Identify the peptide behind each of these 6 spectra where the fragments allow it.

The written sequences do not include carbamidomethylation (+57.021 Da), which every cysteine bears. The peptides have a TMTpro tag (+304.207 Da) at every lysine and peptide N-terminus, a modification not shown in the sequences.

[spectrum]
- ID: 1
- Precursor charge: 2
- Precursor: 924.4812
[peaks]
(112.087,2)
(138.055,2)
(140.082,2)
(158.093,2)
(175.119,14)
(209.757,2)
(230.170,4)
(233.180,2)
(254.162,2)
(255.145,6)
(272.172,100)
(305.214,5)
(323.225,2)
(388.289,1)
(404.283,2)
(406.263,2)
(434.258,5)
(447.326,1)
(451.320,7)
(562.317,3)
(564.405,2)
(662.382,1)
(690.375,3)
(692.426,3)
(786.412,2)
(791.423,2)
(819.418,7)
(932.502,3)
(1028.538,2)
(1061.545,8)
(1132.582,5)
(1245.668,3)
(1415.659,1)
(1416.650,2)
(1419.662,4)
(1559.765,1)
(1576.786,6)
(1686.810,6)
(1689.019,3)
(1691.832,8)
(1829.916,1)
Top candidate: EQQELEALSQDPR with an M+1 precursor
Match probability: 99%
Formula: C71[13C]7H128N20[15N]2O29
Cleavages seen: 10 of 12
Observed mass: 1846.948 Da (M+1 peak)
Residues the ladder does not order: S9-D11
Ions assigned:
  175.12 y(1)
  272.17 y(2)
  786.41 y(7)
  1028.54 y(9)
  434.26 b(1)
  562.32 b(2)
  690.38 b(3)
  819.42 b(4)
  932.50 b(5)
  1061.55 b(6)
  1132.58 b(7)
  1245.67 b(8)
  158.09 y(1)-NH3
  254.16 y(2)-H2O
  255.15 y(2)-NH3
  406.26 a(1)
  662.38 a(3)
  791.42 a(4)
  112.09 Imm-R-NH3
  305.21 tag ion

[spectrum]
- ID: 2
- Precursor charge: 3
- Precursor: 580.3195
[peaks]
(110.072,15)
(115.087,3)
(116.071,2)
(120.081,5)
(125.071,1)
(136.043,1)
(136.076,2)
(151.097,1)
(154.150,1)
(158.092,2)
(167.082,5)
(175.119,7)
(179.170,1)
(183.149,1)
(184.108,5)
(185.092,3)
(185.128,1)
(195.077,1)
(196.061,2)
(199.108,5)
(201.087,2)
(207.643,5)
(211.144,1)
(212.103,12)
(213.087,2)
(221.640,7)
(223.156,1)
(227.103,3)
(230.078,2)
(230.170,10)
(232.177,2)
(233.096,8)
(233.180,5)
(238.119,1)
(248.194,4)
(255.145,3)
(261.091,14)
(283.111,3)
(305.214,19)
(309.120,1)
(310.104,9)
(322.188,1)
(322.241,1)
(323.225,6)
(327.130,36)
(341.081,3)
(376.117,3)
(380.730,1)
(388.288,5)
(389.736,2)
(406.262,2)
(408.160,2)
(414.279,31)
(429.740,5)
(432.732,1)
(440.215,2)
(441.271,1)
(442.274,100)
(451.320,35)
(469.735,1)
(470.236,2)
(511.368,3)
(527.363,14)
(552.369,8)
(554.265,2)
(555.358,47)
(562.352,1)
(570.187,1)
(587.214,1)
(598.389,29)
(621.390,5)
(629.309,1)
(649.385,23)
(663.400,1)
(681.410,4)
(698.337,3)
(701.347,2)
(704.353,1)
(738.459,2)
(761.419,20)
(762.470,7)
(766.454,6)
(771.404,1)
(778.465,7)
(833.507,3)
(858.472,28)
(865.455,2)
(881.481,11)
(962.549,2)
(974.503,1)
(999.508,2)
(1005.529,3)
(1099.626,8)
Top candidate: HLPNDPM[Dioxidation]FK
Match probability: 90%
Formula: C66[13C]14H125N15[15N]4O21S
Cleavages seen: 7 of 8
Observed mass: 1737.937 Da
Residues the ladder does not order: P3-N4
Ions assigned:
  451.32 y(1)
  598.39 y(2)
  761.42 y(3)
  858.47 y(4)
  429.74 y(4)²⁺
  442.27 b(1)
  221.64 b(1)²⁺
  555.36 b(2)
  766.45 b(4)
  881.48 b(5)
  432.73 b(5)-NH3²⁺
  414.28 a(1)
  527.36 a(2)
  738.46 a(4)
  183.15 internal LP-CO
  184.11 internal PN-CO
  185.09 internal DP-CO
  211.14 internal LP
  212.10 internal PN
  213.09 internal DP
  230.08 internal ND
  233.10 internal PM[Dioxidation]-CO
  261.09 internal PM[Dioxidation]
  327.13 internal PND
  376.12 internal DPM[Dioxidation]
  408.16 internal PM[Dioxidation]F
  440.22 internal LPND
  587.21 internal PNDPM[Dioxidation]
  110.07 Imm-H
  120.08 Imm-F
  305.21 tag ion

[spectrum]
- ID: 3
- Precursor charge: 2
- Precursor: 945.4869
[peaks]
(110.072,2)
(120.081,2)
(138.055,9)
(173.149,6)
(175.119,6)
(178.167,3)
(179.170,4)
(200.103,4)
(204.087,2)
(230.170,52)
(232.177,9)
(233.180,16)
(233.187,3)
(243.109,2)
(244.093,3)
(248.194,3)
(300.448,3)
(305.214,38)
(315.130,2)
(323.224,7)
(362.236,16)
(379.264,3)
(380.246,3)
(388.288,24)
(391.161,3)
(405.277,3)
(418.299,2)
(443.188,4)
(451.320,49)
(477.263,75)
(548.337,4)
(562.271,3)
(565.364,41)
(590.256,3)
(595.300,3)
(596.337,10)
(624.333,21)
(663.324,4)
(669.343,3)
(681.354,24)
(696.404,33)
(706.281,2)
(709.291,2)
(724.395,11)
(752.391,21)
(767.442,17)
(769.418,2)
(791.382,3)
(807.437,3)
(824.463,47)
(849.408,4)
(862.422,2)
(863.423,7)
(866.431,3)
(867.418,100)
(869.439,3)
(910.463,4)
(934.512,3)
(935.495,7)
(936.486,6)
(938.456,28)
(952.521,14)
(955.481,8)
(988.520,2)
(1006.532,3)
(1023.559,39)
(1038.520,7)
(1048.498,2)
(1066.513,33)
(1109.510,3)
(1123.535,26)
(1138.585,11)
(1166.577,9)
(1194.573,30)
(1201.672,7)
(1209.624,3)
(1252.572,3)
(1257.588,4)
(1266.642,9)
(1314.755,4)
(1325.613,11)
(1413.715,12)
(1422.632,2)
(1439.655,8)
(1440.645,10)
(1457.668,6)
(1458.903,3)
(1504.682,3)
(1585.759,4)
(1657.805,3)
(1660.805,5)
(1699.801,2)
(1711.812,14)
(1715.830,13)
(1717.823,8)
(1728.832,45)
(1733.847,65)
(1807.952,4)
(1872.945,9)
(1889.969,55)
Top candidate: GDFGADAQGAMNK
Match probability: 99%
Formula: C68[13C]14H130N18[15N]4O26S
Cleavages seen: 12 of 12
Observed mass: 1888.959 Da
Residues the ladder does not order: none
Ions assigned:
  451.32 y(1)
  565.36 y(2)
  696.40 y(3)
  767.44 y(4)
  824.46 y(5)
  952.52 y(6)
  1023.56 y(7)
  1138.59 y(8)
  1209.62 y(9)
  1266.64 y(10)
  1413.72 y(11)
  362.24 b(1)
  477.26 b(2)
  624.33 b(3)
  681.35 b(4)
  752.39 b(5)
  867.42 b(6)
  938.46 b(7)
  1066.51 b(8)
  1123.54 b(9)
  1194.57 b(10)
  1325.61 b(11)
  1439.66 b(12)
  548.34 y(2)-NH3
  807.44 y(5)-NH3
  935.50 y(6)-NH3
  1006.53 y(7)-NH3
  849.41 b(6)-H2O
  1048.50 b(8)-H2O
  1422.63 b(12)-NH3
  596.34 a(3)
  724.40 a(5)
  910.46 a(7)
  1038.52 a(8)
  1166.58 a(10)
  936.49 p-H2O²⁺
  1889.97 p
  200.10 internal AQ
  244.09 internal GAD
  315.13 internal DAQ
  391.16 internal DFGA
  120.08 Imm-F
  305.21 tag ion

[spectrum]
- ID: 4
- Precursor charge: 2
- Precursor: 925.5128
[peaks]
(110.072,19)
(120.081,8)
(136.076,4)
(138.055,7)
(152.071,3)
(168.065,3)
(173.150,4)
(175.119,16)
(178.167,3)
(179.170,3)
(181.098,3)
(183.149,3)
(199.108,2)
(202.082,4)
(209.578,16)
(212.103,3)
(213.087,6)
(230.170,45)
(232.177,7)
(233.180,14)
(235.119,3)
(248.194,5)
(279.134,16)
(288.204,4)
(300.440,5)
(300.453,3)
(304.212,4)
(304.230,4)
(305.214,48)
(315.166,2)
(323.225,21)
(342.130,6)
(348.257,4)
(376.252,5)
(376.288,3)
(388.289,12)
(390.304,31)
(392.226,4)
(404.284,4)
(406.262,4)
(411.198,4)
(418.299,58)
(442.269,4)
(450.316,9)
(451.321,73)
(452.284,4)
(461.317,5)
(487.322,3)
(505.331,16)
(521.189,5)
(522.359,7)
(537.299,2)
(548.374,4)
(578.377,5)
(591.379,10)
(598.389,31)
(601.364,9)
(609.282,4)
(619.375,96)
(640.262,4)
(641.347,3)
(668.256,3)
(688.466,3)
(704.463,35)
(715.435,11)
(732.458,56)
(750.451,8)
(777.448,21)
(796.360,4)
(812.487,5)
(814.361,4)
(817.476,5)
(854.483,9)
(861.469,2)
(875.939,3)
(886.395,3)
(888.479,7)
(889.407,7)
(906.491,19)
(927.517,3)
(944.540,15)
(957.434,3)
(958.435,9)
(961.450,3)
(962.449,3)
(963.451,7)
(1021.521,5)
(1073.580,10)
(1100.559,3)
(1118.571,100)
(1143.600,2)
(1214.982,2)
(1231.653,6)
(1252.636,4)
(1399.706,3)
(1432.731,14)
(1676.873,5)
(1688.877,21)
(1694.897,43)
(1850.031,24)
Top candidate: unidentified
Observed mass: 1849.011 Da

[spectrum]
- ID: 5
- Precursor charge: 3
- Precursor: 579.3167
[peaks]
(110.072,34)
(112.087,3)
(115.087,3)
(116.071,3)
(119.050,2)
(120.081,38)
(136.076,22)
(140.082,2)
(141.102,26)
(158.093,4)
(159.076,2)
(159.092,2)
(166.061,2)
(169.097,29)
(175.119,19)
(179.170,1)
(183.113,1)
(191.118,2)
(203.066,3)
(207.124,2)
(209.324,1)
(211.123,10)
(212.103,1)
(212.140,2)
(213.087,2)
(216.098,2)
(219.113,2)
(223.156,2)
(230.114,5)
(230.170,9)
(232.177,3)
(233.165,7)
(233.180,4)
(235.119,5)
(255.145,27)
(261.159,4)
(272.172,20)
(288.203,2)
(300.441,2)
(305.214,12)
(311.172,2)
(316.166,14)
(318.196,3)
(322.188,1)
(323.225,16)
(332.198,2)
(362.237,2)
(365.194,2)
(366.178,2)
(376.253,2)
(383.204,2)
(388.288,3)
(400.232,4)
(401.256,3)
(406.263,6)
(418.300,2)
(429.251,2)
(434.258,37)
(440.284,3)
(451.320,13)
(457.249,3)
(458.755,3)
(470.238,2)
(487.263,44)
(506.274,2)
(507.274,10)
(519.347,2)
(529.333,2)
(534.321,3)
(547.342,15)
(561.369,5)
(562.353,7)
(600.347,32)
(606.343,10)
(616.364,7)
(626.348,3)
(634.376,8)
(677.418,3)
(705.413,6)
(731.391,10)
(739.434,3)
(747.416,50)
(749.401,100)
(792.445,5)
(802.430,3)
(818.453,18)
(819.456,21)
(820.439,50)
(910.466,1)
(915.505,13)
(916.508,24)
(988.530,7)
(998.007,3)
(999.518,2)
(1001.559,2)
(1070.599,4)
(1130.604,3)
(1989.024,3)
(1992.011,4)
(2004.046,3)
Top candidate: ELSDAPAFISQPR with an M+1 precursor
Match probability: 99%
Formula: C71[13C]7H124N18[15N]2O24
Cleavages seen: 12 of 12
Observed mass: 1734.928 Da (M+1 peak)
Residues the ladder does not order: none
Ions assigned:
  175.12 y(1)
  272.17 y(2)
  400.23 y(3)
  487.26 y(4)
  600.35 y(5)
  747.42 y(6)
  818.45 y(7)
  915.51 y(8)
  434.26 b(1)
  547.34 b(2)
  634.38 b(3)
  749.40 b(4)
  820.44 b(5)
  988.53 b(7)
  158.09 y(1)-NH3
  255.15 y(2)-NH3
  383.20 y(3)-NH3
  470.24 y(4)-NH3
  529.33 b(2)-H2O
  616.36 b(3)-H2O
  731.39 b(4)-H2O
  802.43 b(5)-H2O
  406.26 a(1)
  519.35 a(2)
  792.45 a(5)
  141.10 internal AP-CO
  169.10 internal AP
  191.12 internal AF-CO
  203.07 internal SD
  216.10 internal SQ
  219.11 internal AF
  233.17 internal FI-CO
  261.16 internal FI
  316.17 internal PAF
  332.20 internal AFI
  429.25 internal PAFI
  112.09 Imm-R-NH3
  120.08 Imm-F
  305.21 tag ion
  819.46 y(7) 13C
  916.51 y(8) 13C

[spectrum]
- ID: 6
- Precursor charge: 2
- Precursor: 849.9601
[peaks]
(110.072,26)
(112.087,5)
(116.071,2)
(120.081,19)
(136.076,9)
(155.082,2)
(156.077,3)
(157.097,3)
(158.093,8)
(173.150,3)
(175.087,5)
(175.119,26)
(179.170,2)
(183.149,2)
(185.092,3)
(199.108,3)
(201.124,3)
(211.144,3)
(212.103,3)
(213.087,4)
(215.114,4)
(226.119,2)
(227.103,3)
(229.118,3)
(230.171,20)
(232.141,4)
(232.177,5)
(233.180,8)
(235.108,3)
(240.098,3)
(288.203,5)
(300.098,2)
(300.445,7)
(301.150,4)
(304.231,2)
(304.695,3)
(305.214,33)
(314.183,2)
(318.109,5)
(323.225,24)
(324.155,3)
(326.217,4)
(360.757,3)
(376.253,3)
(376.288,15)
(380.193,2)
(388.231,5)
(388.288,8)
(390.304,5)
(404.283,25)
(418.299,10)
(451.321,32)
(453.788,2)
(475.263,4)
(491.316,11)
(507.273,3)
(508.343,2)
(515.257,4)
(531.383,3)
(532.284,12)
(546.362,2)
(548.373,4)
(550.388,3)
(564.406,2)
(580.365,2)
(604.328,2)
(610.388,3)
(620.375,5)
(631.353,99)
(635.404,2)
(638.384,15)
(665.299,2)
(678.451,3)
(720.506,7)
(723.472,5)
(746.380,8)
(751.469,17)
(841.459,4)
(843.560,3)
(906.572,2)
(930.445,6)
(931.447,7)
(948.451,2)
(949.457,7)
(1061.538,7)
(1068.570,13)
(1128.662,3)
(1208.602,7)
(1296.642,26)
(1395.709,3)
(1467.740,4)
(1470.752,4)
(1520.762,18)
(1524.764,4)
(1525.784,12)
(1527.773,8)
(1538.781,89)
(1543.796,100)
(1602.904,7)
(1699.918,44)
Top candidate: VSFLW[Oxidation]DVGSGVGR
Match probability: 90%
Formula: C71[13C]7H120N18[15N]2O22
Cleavages seen: 11 of 12
Observed mass: 1697.906 Da
Residues the ladder does not order: G10-V11
Ions assigned:
  175.12 y(1)
  232.14 y(2)
  388.23 y(4)
  475.26 y(5)
  532.28 y(6)
  631.35 y(7)
  746.38 y(8)
  948.45 y(9)
  1061.54 y(10)
  1208.60 y(11)
  404.28 b(1)
  491.32 b(2)
  638.38 b(3)
  751.47 b(4)
  1068.57 b(6)
  158.09 y(1)-NH3
  215.11 y(2)-NH3
  314.18 y(3)-NH3
  515.26 y(6)-NH3
  930.45 y(9)-H2O
  620.38 b(3)-H2O
  376.29 a(1)
  610.39 a(3)
  723.47 a(4)
  301.15 internal VGSG
  112.09 Imm-R-NH3
  120.08 Imm-F
  305.21 tag ion

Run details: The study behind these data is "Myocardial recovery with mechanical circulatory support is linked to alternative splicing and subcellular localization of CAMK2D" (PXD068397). Taxon: Homo sapiens. Digestion: trypsin. MS/MS acquired on Q Exactive HF-X. Processing: isotope clusters collapsed and converted to charge 1; other peaks left as measured.